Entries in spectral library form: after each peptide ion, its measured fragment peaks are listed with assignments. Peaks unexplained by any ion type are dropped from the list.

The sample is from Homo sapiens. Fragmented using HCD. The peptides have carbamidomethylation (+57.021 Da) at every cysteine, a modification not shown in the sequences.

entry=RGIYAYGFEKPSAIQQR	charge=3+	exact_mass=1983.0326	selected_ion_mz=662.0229
[120.0815, 131] imm(F),
[136.0762, 58] imm(Y),
[175.1200, 42] y1,
[177.1026, 15] int GF-CO,
[185.0920, 16] int PS,
[205.0970, 17] int GF,
[235.1090, 26] int YA,
[240.1352, 150] int EK-H2O,
[256.1300, 23] int PSA,
[258.1450, 19] int EK,
[303.1782, 18] y2,
[391.2072, 16] b7²⁺,
[400.2267, 169] y7²⁺,
[431.2371, 30] y3,
[464.2744, 77] y8²⁺,
[490.2779, 25] b4,
[533.3222, 23] a5,
[544.3228, 41] y4,
[561.3171, 91] b5,
[615.3594, 68] y5,
[641.8350, 24] b11²⁺,
[656.0175, 32] prec-H2O³⁺,
[656.3514, 65] prec-NH3³⁺,
[696.3860, 27] a6,
[702.3911, 154] y6,
[724.3765, 58] b6,
[753.4105, 16] a7,
[781.4048, 199] b7,
[799.4452, 999] y7,
[900.4740, 93] a8,
[927.5435, 59] y8,
[928.4662, 151] b8,
[1029.5217, 125] a9,
[1040.4957, 15] b9-NH3,
[1056.5830, 29] y9,
[1057.5140, 357] b9,
[1185.6089, 99] b10
P(correct): 0.99

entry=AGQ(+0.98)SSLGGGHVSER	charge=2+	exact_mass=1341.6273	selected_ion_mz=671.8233
[129.0667, 47] b2,
[175.1200, 116] y1,
[187.0723, 32] int GQ(+0.98),
[199.0722, 27] int Q(+0.98)S-H2O,
[217.0834, 39] int Q(+0.98)S,
[258.1101, 123] b3,
[274.1050, 82] int GQ(+0.98)S,
[345.1439, 31] b4,
[391.1953, 214] y3,
[399.6966, 30] y8²⁺,
[414.1619, 44] b5-H2O,
[432.1762, 47] b5,
[456.2417, 29] y9²⁺,
[490.2646, 82] y4,
[499.7565, 110] y10²⁺,
[500.2556, 110] y10²⁺+i,
[527.2487, 35] b6-H2O,
[543.2722, 147] y11²⁺,
[598.7907, 42] y12-H2O²⁺,
[607.7953, 36] y12²⁺,
[627.3191, 82] y5,
[636.3029, 30] y13²⁺,
[662.8234, 87] prec-H2O²⁺,
[684.3498, 77] y6,
[741.3687, 212] y7,
[798.3884, 999] y8,
[853.3818, 29] b10,
[911.4724, 322] y9,
[952.4612, 98] b11,
[998.5003, 212] y10,
[1085.5391, 151] y11
P(correct): 0.99